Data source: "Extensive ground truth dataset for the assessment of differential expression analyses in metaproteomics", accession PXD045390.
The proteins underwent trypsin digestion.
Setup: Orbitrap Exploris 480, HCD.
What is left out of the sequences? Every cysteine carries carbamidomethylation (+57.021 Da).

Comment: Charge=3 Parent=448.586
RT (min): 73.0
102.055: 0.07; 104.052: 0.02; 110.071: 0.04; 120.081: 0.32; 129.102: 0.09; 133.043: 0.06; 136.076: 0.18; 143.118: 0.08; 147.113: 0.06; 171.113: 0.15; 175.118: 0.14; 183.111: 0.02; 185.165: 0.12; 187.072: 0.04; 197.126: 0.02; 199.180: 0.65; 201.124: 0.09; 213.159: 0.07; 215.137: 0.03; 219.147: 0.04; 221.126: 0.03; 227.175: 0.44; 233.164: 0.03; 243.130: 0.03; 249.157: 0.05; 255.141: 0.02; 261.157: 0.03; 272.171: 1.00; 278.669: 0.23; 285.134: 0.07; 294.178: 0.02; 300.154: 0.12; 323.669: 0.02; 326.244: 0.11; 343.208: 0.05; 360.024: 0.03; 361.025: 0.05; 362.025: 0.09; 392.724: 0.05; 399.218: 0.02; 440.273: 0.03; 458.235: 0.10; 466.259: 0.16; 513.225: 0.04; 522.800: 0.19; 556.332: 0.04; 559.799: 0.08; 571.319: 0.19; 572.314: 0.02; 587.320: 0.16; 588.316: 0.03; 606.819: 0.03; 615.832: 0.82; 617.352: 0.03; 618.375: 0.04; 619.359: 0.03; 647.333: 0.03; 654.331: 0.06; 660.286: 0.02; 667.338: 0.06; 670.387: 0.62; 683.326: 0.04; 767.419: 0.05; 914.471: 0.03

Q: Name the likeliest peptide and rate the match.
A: IGELFLDGRPAR [99%]

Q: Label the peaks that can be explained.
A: 175.118 y1+, 343.208 y3+, 556.332 y5+, 278.669 y5++, 392.724 y7++, 466.259 y8++, 522.800 y9++, 587.320 y10++, 615.832 y11++, 171.113 b2+, 300.154 b3+, 654.331 y6-NH3+, 767.419 y7-NH3+, 143.118 a2+, 102.055 imm. E, 120.081 imm. F
Probably mixed in: LIVIADPR [z=2] - 227.175 b2+, 272.171 y2+, 326.244 b3+, 458.235 y4+, 571.319 y5+, 670.387 y6+